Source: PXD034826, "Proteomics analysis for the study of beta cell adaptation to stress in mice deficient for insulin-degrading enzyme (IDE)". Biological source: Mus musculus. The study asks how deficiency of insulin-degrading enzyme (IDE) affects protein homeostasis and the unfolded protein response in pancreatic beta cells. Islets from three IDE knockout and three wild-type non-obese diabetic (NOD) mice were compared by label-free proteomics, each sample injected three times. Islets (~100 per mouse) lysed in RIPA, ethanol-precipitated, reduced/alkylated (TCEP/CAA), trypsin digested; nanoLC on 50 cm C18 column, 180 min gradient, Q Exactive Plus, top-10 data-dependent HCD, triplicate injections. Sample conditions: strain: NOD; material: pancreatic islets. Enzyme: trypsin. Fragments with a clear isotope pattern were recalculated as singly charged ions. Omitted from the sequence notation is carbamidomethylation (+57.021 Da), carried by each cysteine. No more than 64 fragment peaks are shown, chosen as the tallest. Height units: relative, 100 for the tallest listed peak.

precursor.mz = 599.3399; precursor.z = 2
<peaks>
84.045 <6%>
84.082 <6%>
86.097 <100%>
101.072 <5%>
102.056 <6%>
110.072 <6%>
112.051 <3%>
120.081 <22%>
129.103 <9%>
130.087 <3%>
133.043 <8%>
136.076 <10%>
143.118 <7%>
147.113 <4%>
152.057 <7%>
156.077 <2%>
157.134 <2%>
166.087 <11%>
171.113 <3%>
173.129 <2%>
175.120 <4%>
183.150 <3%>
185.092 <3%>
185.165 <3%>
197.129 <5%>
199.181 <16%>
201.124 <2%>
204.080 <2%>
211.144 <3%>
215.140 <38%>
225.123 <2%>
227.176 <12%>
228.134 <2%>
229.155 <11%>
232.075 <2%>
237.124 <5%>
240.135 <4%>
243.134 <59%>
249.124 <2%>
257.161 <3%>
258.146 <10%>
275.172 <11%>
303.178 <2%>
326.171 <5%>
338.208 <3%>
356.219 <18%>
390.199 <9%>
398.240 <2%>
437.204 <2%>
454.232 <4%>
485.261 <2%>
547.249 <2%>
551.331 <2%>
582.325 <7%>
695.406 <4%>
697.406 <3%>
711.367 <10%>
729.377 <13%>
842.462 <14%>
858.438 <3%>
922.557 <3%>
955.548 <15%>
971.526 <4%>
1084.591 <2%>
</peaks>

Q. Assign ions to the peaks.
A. 147.113 [y1] | 275.172 [y2] | 390.199 [y3] | 729.377 [y6] | 842.462 [y7] | 955.548 [y8] | 1084.591 [y9] | 243.134 [b2] | 356.219 [b3] | 129.103 [y1-H2O] | 130.087 [y1-NH3] | 257.161 [y2-H2O] | 258.146 [y2-NH3] | 582.325 [y5-H2O] | 711.367 [y6-H2O] | 225.123 [b2-H2O] | 338.208 [b3-H2O] | 215.140 [a2] | 183.150 [internal PI-CO] | 199.181 [internal LL-CO] | 211.144 [internal PI] | 227.176 [internal LL] | 326.171 [internal PID] | 454.232 [internal PIDQ] | 485.261 [internal ELLE] | 84.045 [imm(E-H2O)] | 84.082 [imm(K-NH3)] | 86.097 [imm(L/I)] | 101.072 [imm(Q)] | 102.056 [imm(E)]

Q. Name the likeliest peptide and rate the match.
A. LELLEPIDQK 99%

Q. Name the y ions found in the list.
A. y1, y2, y3, y6, y7, y8 and y9.